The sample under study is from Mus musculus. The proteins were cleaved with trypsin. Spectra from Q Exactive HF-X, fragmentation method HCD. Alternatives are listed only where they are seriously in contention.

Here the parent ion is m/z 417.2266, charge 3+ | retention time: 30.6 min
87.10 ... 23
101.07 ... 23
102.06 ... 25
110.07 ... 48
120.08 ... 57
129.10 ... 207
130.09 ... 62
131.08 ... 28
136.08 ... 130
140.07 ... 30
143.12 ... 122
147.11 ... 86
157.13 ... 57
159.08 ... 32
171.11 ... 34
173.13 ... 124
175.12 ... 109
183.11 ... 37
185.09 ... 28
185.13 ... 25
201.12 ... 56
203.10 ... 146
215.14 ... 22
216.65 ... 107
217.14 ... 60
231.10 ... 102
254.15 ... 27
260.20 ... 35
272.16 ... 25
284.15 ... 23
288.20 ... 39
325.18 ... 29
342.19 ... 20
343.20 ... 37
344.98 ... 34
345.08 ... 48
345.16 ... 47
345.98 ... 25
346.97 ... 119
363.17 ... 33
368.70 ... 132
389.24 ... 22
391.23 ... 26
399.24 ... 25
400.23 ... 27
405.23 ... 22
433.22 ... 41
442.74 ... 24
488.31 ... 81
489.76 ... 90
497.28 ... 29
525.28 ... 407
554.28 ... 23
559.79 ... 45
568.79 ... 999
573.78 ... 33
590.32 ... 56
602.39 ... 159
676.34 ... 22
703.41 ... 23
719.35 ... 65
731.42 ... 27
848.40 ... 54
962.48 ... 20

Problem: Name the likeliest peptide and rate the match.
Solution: ISALEGYRGQR
Assignment confidence: 99%

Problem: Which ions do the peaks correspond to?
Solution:
101.07	immonium Q
102.06	immonium E
131.08	int. SA-CO
136.08	immonium Y
157.13	int. AL-CO
159.08	int. SA
173.13	a(2)
175.12	y(1)
183.11	b(2)-H2O
185.13	int. AL
201.12	b(2)
254.15	b(3)-H2O
272.16	b(3)
342.19	y(3)-H2O
368.70	y(6) 2+
433.22	y(7) 2+
489.76	y(8) 2+
525.28	y(9) 2+
559.79	y(10)-H2O 2+
568.79	y(10) 2+
848.40	y(7)-NH3

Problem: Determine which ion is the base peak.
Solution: m/z 568.79: y(10) 2+, the last 10 residues (SALEGYRGQR), charge 2+.

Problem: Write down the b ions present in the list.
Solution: b2 and b3.